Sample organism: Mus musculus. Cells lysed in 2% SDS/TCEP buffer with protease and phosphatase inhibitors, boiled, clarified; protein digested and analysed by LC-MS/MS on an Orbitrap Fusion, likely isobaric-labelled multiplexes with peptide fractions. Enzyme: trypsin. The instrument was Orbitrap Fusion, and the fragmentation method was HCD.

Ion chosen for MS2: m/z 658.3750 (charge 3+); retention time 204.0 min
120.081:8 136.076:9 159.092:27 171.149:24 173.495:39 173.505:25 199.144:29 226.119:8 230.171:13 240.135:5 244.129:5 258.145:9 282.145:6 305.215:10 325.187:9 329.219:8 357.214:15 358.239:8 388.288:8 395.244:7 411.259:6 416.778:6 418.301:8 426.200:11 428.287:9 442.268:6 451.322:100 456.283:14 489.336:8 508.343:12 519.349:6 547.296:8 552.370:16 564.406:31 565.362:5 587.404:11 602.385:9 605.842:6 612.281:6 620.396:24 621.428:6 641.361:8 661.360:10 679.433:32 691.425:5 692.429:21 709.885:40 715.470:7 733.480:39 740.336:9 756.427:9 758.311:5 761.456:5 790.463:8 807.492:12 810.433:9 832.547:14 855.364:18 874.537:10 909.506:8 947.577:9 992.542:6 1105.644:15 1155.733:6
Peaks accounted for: 451.32: y1 +K[TMTpro]; 564.41: y2 +L; 679.43: y3 +D; 807.49: y4 +Q; 661.36: y9++; 709.89: y10++ +P; 199.14: b2 +VV; 442.27: b5 +VSG; 790.46: y4-NH3; 395.24: y4-H2O++; 171.15: a2; 226.12: VSG-H2O internal; 240.14: SGL-H2O internal; 244.13: VSG internal; 258.15: SGL internal; 282.15: PPS internal; 357.21: VSGL internal; 426.20: PPSGS internal; 612.28: PPSGSW internal; 159.09: W immonium; 305.22: tag ion
Sequence: VVVSGLPPSGSWQDLK[TMTpro], 0.99
Modified residues: a TMTpro tag on K16; Elemental formula: C84[13C]7H146N20[15N]2O26; Calculated mass: 1972.0954 Da; Precursor error: +3.9 ppm; Intensity explained: 45%; Bond coverage: 8 of 15; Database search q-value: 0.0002; Taxon: Mus musculus; Neutral mass: 1972.103 Da